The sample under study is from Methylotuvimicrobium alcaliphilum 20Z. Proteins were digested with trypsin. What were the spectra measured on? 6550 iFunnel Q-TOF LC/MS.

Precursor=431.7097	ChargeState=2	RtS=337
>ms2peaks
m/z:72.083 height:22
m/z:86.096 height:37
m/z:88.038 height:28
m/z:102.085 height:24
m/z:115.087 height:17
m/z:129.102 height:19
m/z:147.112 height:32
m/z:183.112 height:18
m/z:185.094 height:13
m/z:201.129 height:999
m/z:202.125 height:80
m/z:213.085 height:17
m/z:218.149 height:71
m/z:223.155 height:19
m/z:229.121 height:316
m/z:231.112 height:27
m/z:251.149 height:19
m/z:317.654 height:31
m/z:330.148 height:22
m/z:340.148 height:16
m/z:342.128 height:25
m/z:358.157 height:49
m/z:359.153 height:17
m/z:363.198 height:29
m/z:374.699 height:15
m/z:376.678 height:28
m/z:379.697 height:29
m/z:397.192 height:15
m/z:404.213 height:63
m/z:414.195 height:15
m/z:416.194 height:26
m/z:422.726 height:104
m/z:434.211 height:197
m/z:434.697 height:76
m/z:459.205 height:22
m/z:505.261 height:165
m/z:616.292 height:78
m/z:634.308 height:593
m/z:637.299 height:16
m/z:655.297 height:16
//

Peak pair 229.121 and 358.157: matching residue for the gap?
A difference of 129.036 is observed; it matches glutamate (E), residue mass 129.043.

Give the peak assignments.
147.112	y1 +K
218.149	y2 +A
404.213	y4 +GE
505.261	y5 +T
634.308	y6 +E
317.654	y6²⁺
229.121	b2 +DI
358.157	b3 +E
459.205	b4 +T
129.102	y1-H2O
616.292	y6-H2O
340.148	b3-H2O
88.038	a1
359.153	int(TGEA)
86.096	imm. L/I

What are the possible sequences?
- DIETGEAK, 99%